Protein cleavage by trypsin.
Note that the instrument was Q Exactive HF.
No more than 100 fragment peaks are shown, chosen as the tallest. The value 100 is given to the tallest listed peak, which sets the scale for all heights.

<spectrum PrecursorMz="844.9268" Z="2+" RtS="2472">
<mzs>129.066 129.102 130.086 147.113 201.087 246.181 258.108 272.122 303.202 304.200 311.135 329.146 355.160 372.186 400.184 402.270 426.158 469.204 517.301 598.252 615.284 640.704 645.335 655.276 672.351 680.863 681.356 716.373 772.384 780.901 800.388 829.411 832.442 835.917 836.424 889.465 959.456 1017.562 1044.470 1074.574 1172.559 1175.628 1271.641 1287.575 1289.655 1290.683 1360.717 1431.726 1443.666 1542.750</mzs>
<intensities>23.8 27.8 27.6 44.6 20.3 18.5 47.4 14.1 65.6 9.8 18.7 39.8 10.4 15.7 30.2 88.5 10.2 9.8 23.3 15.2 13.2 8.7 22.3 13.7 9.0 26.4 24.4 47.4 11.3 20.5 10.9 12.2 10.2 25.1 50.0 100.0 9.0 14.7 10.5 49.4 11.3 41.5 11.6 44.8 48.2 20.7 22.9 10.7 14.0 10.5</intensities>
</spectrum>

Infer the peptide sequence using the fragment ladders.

With m/z 844.9268 and charge 2+, the precursor has a neutral mass of 1687.839 Da.

y ions: C-terminus first, starting mass water plus a proton (19.018):
y1 147.113: +128.095 = K
y2 246.181: +99.068 = V
y3 303.202: +57.021 = G
y4 402.270: +99.068 = V
y5 517.301: +115.031 = D
y 832.442: +315.141 = a mass that would fit E + W
y 889.465: +57.023 = G
y 1017.562: +128.097 = K
y 1074.574: +57.012 = G
y 1175.628: +101.054 = T
y 1289.655: +114.027 = N
y 1431.726: +142.071 = perhaps A + A
Whole peptide (MH+) minus the last y ion: 257.12 = a mass that would fit A + W, or E + K, or E + Q

The b-ion series, read from the N-terminus, with a start of 1.007 (one proton):
b 129.066: +128.059 = a mass that would fit Q, or A + G
b 258.108: +129.042 = E
b 329.146: +71.038 = A
b 400.184: +71.038 = A
b 615.284: +215.100 = a mass that would fit N + T, or Q + S
b 800.388: +185.104 = a mass that would fit G + K
b 1172.559: +372.171 = perhaps W + W
b 1287.575: +115.016 = D
b 1443.666: +156.091 = a mass that would fit R, or G + V
b 1542.750: +99.084 = V
Delta mass, final b ion to full peptide (MH+ minus water): 128.09 = K

Partial sequence: [128.059]EAANTGKG[315.141]DVGVK.

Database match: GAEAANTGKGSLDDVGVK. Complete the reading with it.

GA accounts for the 128.059 gap (calc. 128.059).
SLD accounts for the 315.141 gap (calc. 315.143).
The whole peptide comes to 1687.838 Da, against 1687.839 measured.

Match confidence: 99%
Fragment assignments: 889.47: y9, 402.27: y4, 303.20: y3, 836.42: parent-17(2+), 1074.57: y11, 1289.66: y13, 258.11: b3, 716.37: y15(2+), 1287.58: b14, 147.11: y1, 1175.63: y12, 329.15: b4, 400.18: b5, 129.10: y1-18, 130.09: y1-17, 680.86: y14(2+), 835.92: parent-18(2+), 129.07: b2, 517.30: y5, 1360.72: y14, 645.34: y13(2+), 780.90: y16(2+), 201.09: internal-AE, 311.14: b4-18, 246.18: y2, 372.19: a5, 598.25: b7-17, 1017.56: y10, 272.12: internal-AEA, 1443.67: b16, 655.28: b8-17, 615.28: b7, 1271.64: y13-18, 1172.56: b13, 772.38: y16-17(2+), 800.39: b9, 1431.73: y15, 1542.75: b17, 832.44: y8, 672.35: y14-17(2+)